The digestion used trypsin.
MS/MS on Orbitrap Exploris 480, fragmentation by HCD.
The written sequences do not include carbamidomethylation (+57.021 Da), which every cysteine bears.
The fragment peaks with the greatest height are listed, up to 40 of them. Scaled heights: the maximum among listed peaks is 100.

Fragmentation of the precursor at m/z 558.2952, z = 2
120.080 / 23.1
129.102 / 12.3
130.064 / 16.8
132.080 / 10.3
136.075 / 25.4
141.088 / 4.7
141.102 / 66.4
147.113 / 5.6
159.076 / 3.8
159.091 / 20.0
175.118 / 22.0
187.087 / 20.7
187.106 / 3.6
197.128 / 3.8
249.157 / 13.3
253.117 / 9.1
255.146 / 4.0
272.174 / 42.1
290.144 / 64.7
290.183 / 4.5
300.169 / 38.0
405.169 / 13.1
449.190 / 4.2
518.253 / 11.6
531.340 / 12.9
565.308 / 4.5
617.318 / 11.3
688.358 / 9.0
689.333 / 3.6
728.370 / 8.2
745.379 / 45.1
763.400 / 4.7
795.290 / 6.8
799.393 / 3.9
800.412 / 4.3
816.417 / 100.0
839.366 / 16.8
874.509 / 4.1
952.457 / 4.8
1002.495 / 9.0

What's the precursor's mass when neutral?
1114.576 Da, where the mass equals 2 times (m/z − 1.00728).

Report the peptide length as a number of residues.
It has 10 residues.

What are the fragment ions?
175.12 is y1 +R | 290.14 is y2 +D | 405.17 is y3 +N[Deamidated] | 518.25 is y4 +L | 617.32 is y5 +V | 688.36 is y6 +A | 745.38 is y7 +G | 816.42 is y8 +A | 1002.50 is y9 +W | 300.17 is b2 +LW | 799.39 is y8-NH3 | 272.17 is a2 | 159.09 is imm(W)

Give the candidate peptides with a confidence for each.
- LWAGAVLN[Deamidated]DR, 99%